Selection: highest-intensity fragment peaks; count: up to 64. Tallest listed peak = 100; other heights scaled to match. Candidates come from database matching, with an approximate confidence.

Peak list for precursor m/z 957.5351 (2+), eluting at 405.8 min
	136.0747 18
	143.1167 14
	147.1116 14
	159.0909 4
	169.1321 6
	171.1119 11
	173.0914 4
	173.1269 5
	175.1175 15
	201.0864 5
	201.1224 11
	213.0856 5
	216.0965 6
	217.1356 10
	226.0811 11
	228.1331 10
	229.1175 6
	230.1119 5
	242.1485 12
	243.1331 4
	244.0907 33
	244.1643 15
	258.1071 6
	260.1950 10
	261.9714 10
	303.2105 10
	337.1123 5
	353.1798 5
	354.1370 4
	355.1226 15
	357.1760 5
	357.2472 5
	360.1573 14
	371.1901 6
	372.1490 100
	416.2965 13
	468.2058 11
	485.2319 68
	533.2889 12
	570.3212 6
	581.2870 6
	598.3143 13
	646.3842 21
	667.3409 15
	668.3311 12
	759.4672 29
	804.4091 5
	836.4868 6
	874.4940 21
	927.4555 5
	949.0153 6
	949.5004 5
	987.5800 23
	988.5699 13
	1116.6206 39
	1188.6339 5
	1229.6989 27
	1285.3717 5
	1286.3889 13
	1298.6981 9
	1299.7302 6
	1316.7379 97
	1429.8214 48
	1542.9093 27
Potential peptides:
* NEQLLSLELDITELRK	very strong, 99%
PTMs: none
Error: +4.5 ppm
Protein match: Dolichyl-diphosphooligosaccharide--protein glycosyltransferase subunit 2 (TRIADDRAFT_64329, B3SAA0)
Residues whose order the peaks leave open: N1-E2, T12-E13
What each peak is:
372.1490: b3
1316.7379: y11
485.2319: b4
1429.8214: y12
1116.6206: y9
244.0907: b2
759.4672: y6
1542.9093: y13
1229.6989: y10
987.5800: y8
874.4940: y7
646.3842: y5
355.1226: b3-NH3
667.3409: b6-H2O
147.1116: y1
598.3143: b5
416.2965: y3
668.3311: b6-NH3
242.1485: internal-QL
468.2058: b4-NH3
201.1224: internal-LS
226.0811: b2-H2O
303.2105: y2
371.1901: internal-EQL
581.2870: b5-NH3
949.0153: parent-NH3++
570.3212: a5
258.1071: internal-EQ
229.1175: internal-LD
216.0965: a2
173.1269: internal-LS-CO
353.1798: internal-EQL-H2O
230.1119: internal-EQ-CO
354.1370: b3-H2O
243.1331: internal-LE

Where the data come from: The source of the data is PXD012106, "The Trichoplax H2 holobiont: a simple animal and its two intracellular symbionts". Sample origin: Trichoplax sp. H2. Sample details: material: whole animals. The protein sample was treated with trypsin for digestion. Instrument and fragmentation method: Q Exactive, HCD.